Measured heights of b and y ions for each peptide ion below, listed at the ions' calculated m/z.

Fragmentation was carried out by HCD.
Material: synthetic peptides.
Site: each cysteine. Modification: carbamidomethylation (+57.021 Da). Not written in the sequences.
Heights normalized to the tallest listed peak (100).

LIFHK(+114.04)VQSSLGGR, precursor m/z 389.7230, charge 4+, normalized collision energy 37
145.085 1 y3^2+
175.119 22 y1
227.175 7 b2
232.140 8 y2
289.162 100 y3
402.246 28 y4
461.258 1 b12^3+
489.278 9 y5
511.303 3 b4
576.310 7 y6
704.369 3 y7
753.441 2 b5
803.437 2 y8
852.509 1 b6
1045.575 1 y9

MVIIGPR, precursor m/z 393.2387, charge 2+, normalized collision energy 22
231.116 48 b2
272.172 2 y2
278.184 10 y5^2+
327.719 1 y6^2+
329.193 29 y3
344.200 15 b3
442.277 39 y4
457.284 1 b4
555.361 100 y5
654.430 17 y6

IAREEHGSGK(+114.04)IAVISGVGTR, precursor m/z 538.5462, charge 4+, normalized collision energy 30
175.119 6 y1
185.128 3 b2
216.632 2 y4^2+
276.167 1 y2
333.188 18 y3
345.201 1 y7^2+
368.690 8 b6^2+
393.867 1 b10^3+
397.201 4 b7^2+
431.562 2 b11^3+
432.257 8 y4
440.717 3 b8^2+
455.241 5 b12^3+
469.228 4 b9^2+
470.272 3 b4
488.264 2 b13^3+
489.278 33 y5
576.310 100 y6
590.297 23 b10^2+
599.315 6 b5
604.318 5 y17^3+
646.839 19 b11^2+
682.357 33 b12^2+
689.394 44 y7
731.892 19 b13^2+
736.374 9 b6
788.462 13 y8
793.395 2 b7
859.500 4 y9
880.427 3 b8
937.449 3 b9

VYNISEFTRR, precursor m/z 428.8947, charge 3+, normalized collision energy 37
175.119 88 y1
263.139 12 b2
290.172 24 y4^2+
331.220 4 y2
354.693 6 y5^2+
377.182 2 b3
398.209 42 y6^2+
432.268 5 y3
454.751 35 y7^2+
511.773 100 y8^2+
579.336 11 y4
593.304 74 y9^2+
708.379 6 y5
795.411 28 y6
908.495 4 y7

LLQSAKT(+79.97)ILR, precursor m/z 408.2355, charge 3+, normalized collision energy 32
175.119 92 y1
227.175 34 b2
288.203 62 y2
355.234 4 b3
355.702 12 y5^2+
391.220 7 y6^2+
401.287 100 y3
434.736 31 y7^2+
442.266 19 b4
498.766 11 y8^2+
555.308 11 y9^2+
582.301 6 y4
710.396 6 y5
781.433 12 y6
868.465 28 y7

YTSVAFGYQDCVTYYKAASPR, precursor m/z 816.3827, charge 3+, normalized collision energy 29
175.119 5 y1
265.118 31 b2
272.172 13 y2
352.150 5 b3
359.204 24 y3
430.241 12 y4
451.219 4 b4
501.278 28 y5
522.256 5 b5
528.777 5 y9^2+
629.373 19 y6
658.327 10 y11^2+
715.840 15 y12^2+
779.870 24 y13^2+
792.436 28 y7
861.401 24 y14^2+
889.912 100 y15^2+
955.500 25 y8
963.446 80 y16^2+
998.965 72 y17^2+
1048.499 9 y18^2+
1056.547 44 y9
1092.015 30 y19^2+
1142.539 3 y20^2+
1155.616 15 y10
1315.646 16 y11
1430.673 22 y12
1558.732 8 y13

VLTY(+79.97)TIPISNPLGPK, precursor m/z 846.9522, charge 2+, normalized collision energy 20
213.160 1 b2
244.166 1 y2
301.187 3 y3
314.207 2 b3
511.324 3 y5
557.237 3 b4
625.367 2 y6
658.285 7 b5
690.352 1 y12^2+
712.399 7 y7
740.876 13 y13^2+
771.369 33 b6
797.418 2 y14^2+
825.483 2 y8
922.536 100 y9
981.506 3 b8
1035.620 7 y10
1136.667 5 y11
1182.581 1 b10
1379.697 2 y12
1480.745 1 y13

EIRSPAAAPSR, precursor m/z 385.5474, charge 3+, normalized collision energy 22
175.119 4 y1
180.106 30 y3^2+
215.624 10 y4^2+
251.143 2 y5^2+
262.151 4 y2
292.164 5 b5^2+
327.682 6 b6^2+
335.188 1 y7^2+
359.204 100 y3
363.201 10 b7^2+
398.719 4 b8^2+
430.241 28 y4
456.754 7 y9^2+
486.267 3 b4
501.278 45 y5
513.296 1 y10^2+
572.315 5 y6
654.357 16 b6
725.394 25 b7
796.431 5 b8

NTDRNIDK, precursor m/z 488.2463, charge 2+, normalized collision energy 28
147.113 59 y1
216.098 12 b2
262.140 39 y2
323.188 4 y5^2+
375.224 3 y3
380.701 4 y6^2+
415.194 4 b7^2+
431.225 16 y7^2+
601.269 16 b5
645.368 11 y5
714.353 39 b6
760.395 25 y6
829.380 100 b7
861.442 7 y7

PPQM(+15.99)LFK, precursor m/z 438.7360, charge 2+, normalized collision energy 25
147.113 36 y1
195.113 2 b2
294.181 14 y2
323.171 4 b3
390.210 100 y6^2+
470.207 14 b4
554.301 4 y4
583.291 34 b5
682.359 9 y5
730.359 40 b6
779.412 85 y6